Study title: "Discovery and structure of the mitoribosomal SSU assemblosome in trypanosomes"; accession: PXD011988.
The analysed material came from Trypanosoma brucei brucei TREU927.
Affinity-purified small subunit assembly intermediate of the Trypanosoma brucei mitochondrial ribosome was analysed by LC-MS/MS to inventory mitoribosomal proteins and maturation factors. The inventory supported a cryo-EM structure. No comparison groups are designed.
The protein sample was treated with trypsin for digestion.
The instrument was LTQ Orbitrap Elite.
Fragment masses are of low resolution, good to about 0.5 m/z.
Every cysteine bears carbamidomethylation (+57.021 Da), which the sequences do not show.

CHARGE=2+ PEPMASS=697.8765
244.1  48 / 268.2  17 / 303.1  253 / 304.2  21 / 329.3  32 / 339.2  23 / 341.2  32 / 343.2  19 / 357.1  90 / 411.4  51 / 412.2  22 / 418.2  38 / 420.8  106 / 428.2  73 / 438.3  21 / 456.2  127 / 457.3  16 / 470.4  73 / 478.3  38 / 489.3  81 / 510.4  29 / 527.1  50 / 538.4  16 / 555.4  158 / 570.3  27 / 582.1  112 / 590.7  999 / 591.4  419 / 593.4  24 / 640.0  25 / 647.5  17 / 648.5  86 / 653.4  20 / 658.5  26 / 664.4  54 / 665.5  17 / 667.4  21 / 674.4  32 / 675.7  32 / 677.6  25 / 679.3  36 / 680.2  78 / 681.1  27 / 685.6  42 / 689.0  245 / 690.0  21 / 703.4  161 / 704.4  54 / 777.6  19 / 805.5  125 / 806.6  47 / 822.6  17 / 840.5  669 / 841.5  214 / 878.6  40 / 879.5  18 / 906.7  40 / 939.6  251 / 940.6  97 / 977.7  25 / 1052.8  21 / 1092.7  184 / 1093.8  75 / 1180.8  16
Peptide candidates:
  VDAGLVHLTADGAR [highly likely]
Modified residues: none; Monoisotopic mass: 1393.7314 Da; Mass error: +5.1 ppm; Explained intensity: 77%; Protein match: Uncharacterized protein (TB927.1.3010, Q4GYS2); Protein's organism: Trypanosoma brucei; Observed mass: 1393.738 Da
Explained peaks:
244.1  48 [?] / 268.2  17 [b3-H2O+] / 303.1  253 [y3+] / 304.2  21 [?] / 329.3  32 [?] / 339.2  23 [?] / 341.2  32 [?] / 343.2  19 [b4+] / 357.1  90 [?] / 411.4  51 [?] / 412.2  22 [?] / 418.2  38 [y4+] / 420.8  106 [y8++] / 428.2  73 [a5+] / 438.3  21 [b5-H2O+] / 456.2  127 [b5+] / 457.3  16 [b5+ M+1] / 470.4  73 [y9++] / 478.3  38 [?] / 489.3  81 [y5+] / 510.4  29 [?] / 527.1  50 [?] / 538.4  16 [?] / 555.4  158 [b6+] / 570.3  27 [?] / 582.1  112 [y12-H2O++] / 590.7  999 [y12++] / 591.4  419 [?] / 593.4  24 [?] / 640.0  25 [?] / 647.5  17 [?] / 648.5  86 [y13++] / 653.4  20 [?] / 658.5  26 [?] / 664.4  54 [a7+] / 665.5  17 [?] / 667.4  21 [?] / 674.4  32 [b7-H2O+] / 675.7  32 [?] / 677.6  25 [?] / 679.3  36 [?] / 680.2  78 [?] / 681.1  27 [?] / 685.6  42 [y7-H2O+] / 689.0  245 [precursor-H2O++] / 690.0  21 [?] / 703.4  161 [y7+] / 704.4  54 [y7+ M+1] / 777.6  19 [?] / 805.5  125 [b8+] / 806.6  47 [b8+ M+1] / 822.6  17 [?] / 840.5  669 [y8+] / 841.5  214 [y8+ M+1] / 878.6  40 [a9+] / 879.5  18 [?] / 906.7  40 [b9+] / 939.6  251 [y9+] / 940.6  97 [y9+ M+1] / 977.7  25 [b10+] / 1052.8  21 [y10+] / 1092.7  184 [b11+] / 1093.8  75 [b11+ M+1] / 1180.8  16 [?]